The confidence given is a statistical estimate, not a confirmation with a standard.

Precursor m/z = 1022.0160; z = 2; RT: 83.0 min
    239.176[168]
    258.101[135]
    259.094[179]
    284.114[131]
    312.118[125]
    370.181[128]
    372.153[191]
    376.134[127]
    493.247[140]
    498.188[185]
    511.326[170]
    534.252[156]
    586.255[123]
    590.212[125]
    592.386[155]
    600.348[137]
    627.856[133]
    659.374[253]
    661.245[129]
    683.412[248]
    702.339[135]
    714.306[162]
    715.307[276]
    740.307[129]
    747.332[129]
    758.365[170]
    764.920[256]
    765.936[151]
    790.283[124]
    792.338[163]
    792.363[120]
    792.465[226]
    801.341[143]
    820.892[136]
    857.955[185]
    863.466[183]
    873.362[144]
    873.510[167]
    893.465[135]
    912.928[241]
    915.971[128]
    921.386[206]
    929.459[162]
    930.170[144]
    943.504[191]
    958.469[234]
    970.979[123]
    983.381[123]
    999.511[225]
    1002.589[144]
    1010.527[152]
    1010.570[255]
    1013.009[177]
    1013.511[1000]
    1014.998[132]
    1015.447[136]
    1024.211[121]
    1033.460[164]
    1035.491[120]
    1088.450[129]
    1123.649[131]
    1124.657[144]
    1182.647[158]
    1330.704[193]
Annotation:
592.386	y4
792.465	y6 +AE
1010.570	y8 +AF
1182.647	y10 +TA
586.255	b5
714.306	b6 +Q
1033.460	b9 +FTA
312.118	b3-H2O
1015.447	b9-H2O
1013.009	prec-H2O^2
1013.511	prec-NH3^2
372.153	DQQ internal
Match: DVDQQQFTAAFAEFLK[Carbamidomethyl]K
Confidence: 0.35
Precursor neutral mass: 2042.017 Da

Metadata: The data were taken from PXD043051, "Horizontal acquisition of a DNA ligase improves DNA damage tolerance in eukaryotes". Material from Adineta vaga was analysed. Sample details: material: whole animal soluble protein extract. Proteolysis: trypsin. The instrument was timsTOF Pro.